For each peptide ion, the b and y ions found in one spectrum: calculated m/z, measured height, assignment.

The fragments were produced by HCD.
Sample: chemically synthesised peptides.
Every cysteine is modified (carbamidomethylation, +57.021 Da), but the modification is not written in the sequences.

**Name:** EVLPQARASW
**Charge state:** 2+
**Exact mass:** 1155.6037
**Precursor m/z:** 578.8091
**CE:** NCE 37
205.097   31 [y1], 229.118   297 [b2], 292.129   19 [y2], 342.202   9 [b3], 408.212   282 [y7^2+]
464.754   11 [y8^2+], 519.267   30 [y4], 590.305   174 [y5], 718.363   240 [y6], 794.452   7 [b7]
815.416   999 [y7], 928.500   140 [y8], 952.521   8 [b9]

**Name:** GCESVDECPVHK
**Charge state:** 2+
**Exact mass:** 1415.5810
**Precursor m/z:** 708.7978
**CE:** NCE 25
147.113   140 [y1], 218.059   519 [b2], 284.172   194 [y2], 347.102   228 [b3], 434.134   134 [b4]
480.293   364 [y4], 533.202   84 [b5], 535.750   88 [y9^2+], 600.272   310 [y10^2+], 640.324   220 [y5]
648.229   133 [b6], 680.287   73 [y11^2+], 769.366   314 [y6], 777.272   38 [b7], 884.393   999 [y7]
937.303   68 [b8], 983.461   354 [y8], 1070.494   669 [y9], 1133.424   67 [b10], 1199.536   406 [y10]
1270.483   196 [b11]

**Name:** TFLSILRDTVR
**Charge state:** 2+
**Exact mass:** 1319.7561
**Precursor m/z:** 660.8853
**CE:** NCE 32
175.119   820 [y1], 249.123   736 [b2], 274.187   60 [y2], 362.207   143 [b3], 375.235   999 [y3]
380.227   26 [y6^2+], 436.769   47 [y7^2+], 449.239   79 [b4], 480.285   57 [y8^2+], 490.262   141 [y4]
536.827   97 [y9^2+], 562.324   30 [b5], 610.362   96 [y10^2+], 646.363   48 [y5], 759.447   28 [y6]
831.509   62 [b7], 872.531   20 [y7], 946.536   614 [b8], 959.563   44 [y8], 1047.583   88 [b9]
1072.647   33 [y9], 1146.652   211 [b10]

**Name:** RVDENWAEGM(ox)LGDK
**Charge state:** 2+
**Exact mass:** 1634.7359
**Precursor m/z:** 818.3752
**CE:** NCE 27
147.113   745 [y1], 256.177   89 [b2], 262.140   365 [y2], 319.161   902 [y3], 371.204   881 [b3]
432.245   606 [y4], 436.206   37 [b7^2+], 500.246   342 [b4], 500.728   66 [b8^2+], 529.239   263 [b9^2+]
579.281   74 [y5], 602.756   136 [b10^2+], 614.289   187 [b5], 636.302   717 [y6], 745.322   54 [b13^2+]
765.345   431 [y7], 800.369   683 [b6], 836.382   242 [y8], 871.406   637 [b7], 1000.448   999 [b8]
1057.470   302 [b9], 1136.504   141 [y10], 1204.505   447 [b10], 1265.547   348 [y11], 1317.589   363 [b11]
1374.611   144 [b12], 1380.574   43 [y12], 1479.642   48 [y13], 1489.638   527 [b13]

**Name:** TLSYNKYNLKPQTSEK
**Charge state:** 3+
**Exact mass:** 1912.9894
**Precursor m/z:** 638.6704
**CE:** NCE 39
147.113   154 [y1], 215.139   246 [b2], 276.155   55 [y2], 302.171   52 [b3], 345.177   57 [y6^2+]
363.187   140 [y3], 409.224   12 [y7^2+], 464.235   287 [y4], 465.234   39 [b4], 579.277   9 [b5]
592.294   68 [y5], 604.320   26 [y10^2+], 668.367   34 [y11^2+], 689.346   999 [y6], 707.372   12 [b6]
725.388   24 [y12^2+], 725.888   19 [b12^2+], 806.920   9 [y13^2+], 817.441   124 [y7], 850.436   28 [y14^2+]
870.436   23 [b7], 884.449   21 [b15^2+], 930.525   54 [y8], 984.479   11 [b8], 1044.568   88 [y9]
1097.563   7 [b9], 1207.632   78 [y10], 1335.727   13 [y11]

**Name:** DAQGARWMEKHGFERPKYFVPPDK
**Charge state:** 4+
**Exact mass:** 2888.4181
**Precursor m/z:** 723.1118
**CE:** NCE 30
147.113   545 [y1], 187.071   133 [b2], 262.140   72 [y2], 315.130   43 [b3], 359.193   268 [y3]
456.245   999 [y4], 572.967   750 [y14^3+], 599.290   63 [b6], 615.665   141 [y15^3+], 655.807   97 [b11^2+]
688.372   67 [y11^2+], 761.906   56 [y12^2+], 779.044   133 [b19^3+], 790.417   607 [y13^2+], 812.067   630 [b20^3+]
844.418   166 [b21^3+], 858.946   426 [y14^2+], 859.106   222 [y21^3+], 865.445   59 [y7], 901.792   159 [y22^3+]
915.111   166 [b23^3+], 1045.452   239 [b9], 1173.547   275 [b10], 1217.597   110 [b20^2+]

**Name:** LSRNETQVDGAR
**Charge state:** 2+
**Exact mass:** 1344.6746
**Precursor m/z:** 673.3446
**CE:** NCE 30
175.119   155 [y1], 303.178   999 [y3], 357.224   36 [b3], 418.204   32 [y4], 517.273   23 [y5]
573.286   27 [y10^2+], 600.310   74 [b5], 645.331   61 [y6], 701.358   28 [b6], 746.379   126 [y7]
928.485   35 [b8], 989.465   139 [y9], 1043.512   696 [b9], 1171.570   75 [b11]

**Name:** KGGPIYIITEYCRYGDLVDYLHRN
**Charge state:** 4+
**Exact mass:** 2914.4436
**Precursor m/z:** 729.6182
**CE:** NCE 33
133.061   125 [y1], 186.124   46 [b2], 213.614   202 [y3^2+], 243.145   50 [b3], 270.156   158 [y4^2+]
289.162   215 [y2], 308.676   31 [b6^2+], 340.198   13 [b4], 351.688   271 [y5^2+], 365.218   73 [b7^2+]
409.201   345 [y6^2+], 421.760   23 [b8^2+], 426.221   919 [y3], 453.282   309 [b5], 458.735   115 [y7^2+]
472.284   73 [b9^2+], 515.277   80 [y8^2+], 539.305   504 [y4], 572.791   16 [y9^2+], 615.290   41 [y14^3+]
616.345   735 [b6], 658.304   27 [y15^3+], 691.986   61 [y16^3+], 702.368   544 [y5], 729.429   999 [b7]
760.884   21 [y12^2+], 776.403   46 [b13^2+], 817.395   873 [y6], 821.730   13 [y19^3+], 840.899   95 [y13^2+]
842.513   153 [b8], 857.935   24 [b14^2+], 916.464   112 [y7], 922.431   197 [y14^2+], 943.561   32 [b9]
943.959   791 [b16^2+], 986.952   248 [y15^2+], 1000.501   373 [b17^2+], 1037.476   552 [y16^2+], 1050.035   70 [b18^2+]
1072.604   48 [b10], 1094.018   237 [y17^2+], 1107.549   304 [b19^2+], 1150.560   76 [y18^2+], 1189.080   44 [b20^2+]
1232.092   33 [y19^2+]

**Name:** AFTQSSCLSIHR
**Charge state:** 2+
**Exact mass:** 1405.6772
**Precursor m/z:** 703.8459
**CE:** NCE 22
175.119   151 [y1], 219.113   150 [b2], 312.178   195 [y2], 320.160   69 [b3], 425.262   44 [y3]
512.294   177 [y4], 535.251   68 [b5], 544.269   198 [y9^2+], 594.793   999 [y10^2+], 625.378   47 [y5]
668.327   146 [y11^2+], 785.409   124 [y6], 872.441   269 [y7], 959.473   365 [y8], 1087.531   158 [y9]
1188.579   121 [y10], 1232.573   136 [b11]

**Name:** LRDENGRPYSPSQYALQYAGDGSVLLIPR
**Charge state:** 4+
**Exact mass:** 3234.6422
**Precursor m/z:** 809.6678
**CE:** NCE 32
175.119   124 [y1], 270.192   14 [b2], 272.172   820 [y2], 385.256   330 [y3], 458.225   25 [b12^3+]
498.340   278 [y4], 500.911   14 [b13^3+], 514.262   21 [b4], 551.275   37 [b9^2+], 555.266   116 [b14^3+]
578.945   152 [b15^3+], 594.791   77 [b10^2+], 611.424   401 [y5], 616.639   36 [b16^3+], 643.318   12 [b11^2+]
659.326   37 [b17^3+], 686.834   50 [b12^2+], 710.492   142 [y6], 713.680   140 [b18^3+], 737.359   46 [b19^3+]
750.863   541 [b13^2+], 797.524   84 [y7], 813.716   21 [b22^3+], 832.395   393 [b14^2+], 841.427   19 [b7]
867.913   999 [b15^2+], 924.455   538 [b16^2+], 969.573   108 [y9], 988.485   899 [b17^2+], 989.493   417 [y27^3+]
1026.594   538 [y10], 1070.016   180 [b18^2+], 1097.631   259 [y11], 1105.535   128 [b19^2+], 1134.046   35 [b20^2+]
1191.559   108 [b21^2+], 1220.070   18 [b22^2+], 1260.695   176 [y12], 1263.586   53 [b23^2+], 1313.120   62 [b24^2+]
1369.662   63 [b25^2+], 1388.753   31 [y13], 1426.204   26 [b26^2+], 1426.222   26 [y26^2+]

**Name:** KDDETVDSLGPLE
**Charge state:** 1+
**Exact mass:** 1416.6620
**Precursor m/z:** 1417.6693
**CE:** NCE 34
244.129   192 [b2], 261.145   34 [y2], 358.197   305 [y3], 359.156   212 [b3], 415.219   310 [y4]
488.199   218 [b4], 528.303   70 [y5], 589.246   257 [b5], 615.335   43 [y6], 688.315   658 [b6]
730.362   17 [y7], 803.342   999 [b7], 829.430   20 [y8], 890.374   387 [b8], 1003.458   684 [b9]
1060.479   401 [b10], 1157.532   36 [b11], 1270.616   149 [b12]

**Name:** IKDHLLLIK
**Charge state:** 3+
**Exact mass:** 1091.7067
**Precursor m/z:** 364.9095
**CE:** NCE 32
147.113   999 [y1], 187.144   38 [y3^2+], 242.186   102 [b2], 247.640   35 [b4^2+], 260.197   511 [y2]
304.182   87 [b5^2+], 357.213   59 [b3], 360.724   129 [b6^2+], 368.758   89 [y6^2+], 373.281   195 [y3]
417.266   40 [b7^2+], 426.271   73 [y7^2+], 473.808   7 [b8^2+], 486.365   148 [y4], 490.319   89 [y8^2+]
494.272   364 [b4], 599.449   86 [y5], 607.356   393 [b5], 720.440   406 [b6], 736.508   52 [y6]
833.524   79 [b7], 851.535   35 [y7]

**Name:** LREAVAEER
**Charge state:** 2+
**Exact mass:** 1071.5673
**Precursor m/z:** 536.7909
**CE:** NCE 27
175.119   271 [y1], 270.192   73 [b2], 304.162   999 [y2], 399.235   40 [b3], 433.204   14 [y3]
470.272   11 [b4], 480.249   29 [y8^2+], 504.241   51 [y4], 569.341   49 [b5], 603.310   29 [y5]
640.378   63 [b6], 674.347   65 [y6], 769.420   711 [b7], 803.389   154 [y7], 898.463   195 [b8]